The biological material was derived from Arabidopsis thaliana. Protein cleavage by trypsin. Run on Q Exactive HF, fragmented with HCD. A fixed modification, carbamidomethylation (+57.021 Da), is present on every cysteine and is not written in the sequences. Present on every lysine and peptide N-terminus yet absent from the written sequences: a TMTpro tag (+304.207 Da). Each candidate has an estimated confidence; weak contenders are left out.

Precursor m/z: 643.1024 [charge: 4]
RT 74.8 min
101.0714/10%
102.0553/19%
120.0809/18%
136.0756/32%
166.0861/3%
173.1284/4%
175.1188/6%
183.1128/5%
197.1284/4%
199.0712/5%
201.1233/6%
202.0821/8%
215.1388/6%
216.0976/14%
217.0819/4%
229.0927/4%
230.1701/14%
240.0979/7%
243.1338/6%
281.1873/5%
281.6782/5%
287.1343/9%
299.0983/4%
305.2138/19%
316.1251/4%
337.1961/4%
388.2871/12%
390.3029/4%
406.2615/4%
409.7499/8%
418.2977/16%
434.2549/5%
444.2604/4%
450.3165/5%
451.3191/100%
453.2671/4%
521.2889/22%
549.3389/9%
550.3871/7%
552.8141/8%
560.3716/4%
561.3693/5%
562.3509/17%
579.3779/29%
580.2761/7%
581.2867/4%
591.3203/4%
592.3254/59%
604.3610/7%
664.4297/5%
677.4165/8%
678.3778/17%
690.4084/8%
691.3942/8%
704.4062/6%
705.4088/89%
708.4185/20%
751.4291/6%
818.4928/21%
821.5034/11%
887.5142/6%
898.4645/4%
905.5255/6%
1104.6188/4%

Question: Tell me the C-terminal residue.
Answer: Lysine [K].

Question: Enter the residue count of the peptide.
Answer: It contains 18 residues.

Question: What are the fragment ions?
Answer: 451.3191 [y1]; 579.3779 [y2]; 708.4185 [y3]; 821.5034 [y4]; 406.2615 [b1]; 521.2889 [b2]; 592.3254 [b3]; 705.4088 [b4]; 818.4928 [b5]; 905.5255 [b6]; 1104.6188 [b8]; 561.3693 [y2-H2O]; 562.3509 [y2-NH3]; 281.6782 [y2-NH3²⁺]; 690.4084 [y3-H2O]; 691.3942 [y3-NH3]; 887.5142 [b6-H2O]; 677.4165 [a4]; 173.1284 [int(LS-CO)]; 183.1128 [int(LS-H2O)]; 199.0712 [int(SE-H2O)]; 201.1233 [int(LS)]; 202.0821 [int(SN)]; 215.1388 [int(EL-CO)]; 216.0976 [int(SQ)]; 217.0819 [int(SE)]; 229.0927 [int(NN)]; 243.1338 [int(EL)]; 287.1343 [int(SQA)]; 316.1251 [int(SNN)]; 101.0714 [immonium Q]; 102.0553 [immonium E]; 305.2138 [cleaved tag]

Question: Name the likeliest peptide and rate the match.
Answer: TDALLSQALSNNSELEQK
Match confidence: 0.99